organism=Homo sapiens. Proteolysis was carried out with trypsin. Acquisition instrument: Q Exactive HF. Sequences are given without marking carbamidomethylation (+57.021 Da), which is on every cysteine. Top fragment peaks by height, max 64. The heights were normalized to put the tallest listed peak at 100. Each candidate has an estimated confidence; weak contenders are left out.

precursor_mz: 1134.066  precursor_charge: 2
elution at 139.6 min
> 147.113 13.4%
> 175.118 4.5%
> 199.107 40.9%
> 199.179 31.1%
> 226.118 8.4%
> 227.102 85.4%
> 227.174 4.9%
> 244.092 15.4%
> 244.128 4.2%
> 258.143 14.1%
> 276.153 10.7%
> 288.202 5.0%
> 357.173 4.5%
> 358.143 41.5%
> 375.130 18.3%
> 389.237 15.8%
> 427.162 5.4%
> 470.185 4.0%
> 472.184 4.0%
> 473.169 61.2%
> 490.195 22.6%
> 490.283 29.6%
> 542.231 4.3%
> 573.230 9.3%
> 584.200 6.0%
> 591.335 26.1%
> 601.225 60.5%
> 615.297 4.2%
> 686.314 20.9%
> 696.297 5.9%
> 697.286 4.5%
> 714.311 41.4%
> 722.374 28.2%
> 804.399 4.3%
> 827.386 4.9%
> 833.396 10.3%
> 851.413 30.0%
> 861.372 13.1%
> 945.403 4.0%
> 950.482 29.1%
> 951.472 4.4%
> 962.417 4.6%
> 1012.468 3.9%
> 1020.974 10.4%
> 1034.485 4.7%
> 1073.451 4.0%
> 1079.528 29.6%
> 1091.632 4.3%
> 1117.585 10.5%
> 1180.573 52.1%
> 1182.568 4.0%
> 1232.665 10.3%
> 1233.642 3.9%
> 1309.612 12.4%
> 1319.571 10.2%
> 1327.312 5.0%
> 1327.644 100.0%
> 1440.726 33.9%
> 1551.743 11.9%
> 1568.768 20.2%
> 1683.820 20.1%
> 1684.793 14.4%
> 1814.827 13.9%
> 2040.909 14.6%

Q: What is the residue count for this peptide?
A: Its length is 19 residues.

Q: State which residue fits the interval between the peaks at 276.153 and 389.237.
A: The spacing comes out at 113.084. That corresponds to leucine or isoleucine (L/I), residue mass 113.084.

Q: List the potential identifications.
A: LIPEMDQIFTEVEMTTLEK (confidence 99%)

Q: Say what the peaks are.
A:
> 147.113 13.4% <y1>
> 175.118 4.5% <n/a>
> 199.107 40.9% <internal PE-CO>
> 199.179 31.1% <a2>
> 226.118 8.4% <n/a>
> 227.102 85.4% <internal PE>
> 227.174 4.9% <b2>
> 244.092 15.4% <internal DQ>
> 244.128 4.2% <n/a>
> 258.143 14.1% <y2-H2O>
> 276.153 10.7% <y2>
> 288.202 5.0% <n/a>
> 357.173 4.5% <internal DQI>
> 358.143 41.5% <internal PEM>
> 375.130 18.3% <internal MDQ>
> 389.237 15.8% <y3>
> 427.162 5.4% <n/a>
> 470.185 4.0% <n/a>
> 472.184 4.0% <n/a>
> 473.169 61.2% <internal PEMD>
> 490.195 22.6% <n/a>
> 490.283 29.6% <y4>
> 542.231 4.3% <n/a>
> 573.230 9.3% <n/a>
> 584.200 6.0% <n/a>
> 591.335 26.1% <y5>
> 601.225 60.5% <internal PEMDQ>
> 615.297 4.2% <n/a>
> 686.314 20.9% <n/a>
> 696.297 5.9% <n/a>
> 697.286 4.5% <n/a>
> 714.311 41.4% <internal PEMDQI>
> 722.374 28.2% <y6>
> 804.399 4.3% <n/a>
> 827.386 4.9% <b7>
> 833.396 10.3% <y7-H2O>
> 851.413 30.0% <y7>
> 861.372 13.1% <n/a>
> 945.403 4.0% <n/a>
> 950.482 29.1% <y8>
> 951.472 4.4% <n/a>
> 962.417 4.6% <n/a>
> 1012.468 3.9% <y17-NH3^2>
> 1020.974 10.4% <y17^2>
> 1034.485 4.7% <n/a>
> 1073.451 4.0% <n/a>
> 1079.528 29.6% <y9>
> 1091.632 4.3% <n/a>
> 1117.585 10.5% <n/a>
> 1180.573 52.1% <y10>
> 1182.568 4.0% <n/a>
> 1232.665 10.3% <n/a>
> 1233.642 3.9% <n/a>
> 1309.612 12.4% <y11-H2O>
> 1319.571 10.2% <n/a>
> 1327.312 5.0% <n/a>
> 1327.644 100.0% <y11>
> 1440.726 33.9% <y12>
> 1551.743 11.9% <y13-NH3>
> 1568.768 20.2% <y13>
> 1683.820 20.1% <y14>
> 1684.793 14.4% <n/a>
> 1814.827 13.9% <y15>
> 2040.909 14.6% <n/a>

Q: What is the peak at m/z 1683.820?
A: m/z 1683.820 is assigned as y14, that is, the last 14 residues (DQIFTEVEMTTLEK), charge 1+.

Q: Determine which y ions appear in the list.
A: y1, y2, y3, y4, y5, y6, y7, y8, y9, y10, y11, y12, y13, y14, y15 and y17.

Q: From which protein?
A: Hypoxia up-regulated protein 1 (HYOU1, Q9Y4L1), residues 841 to 859.

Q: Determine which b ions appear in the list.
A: b2 and b7.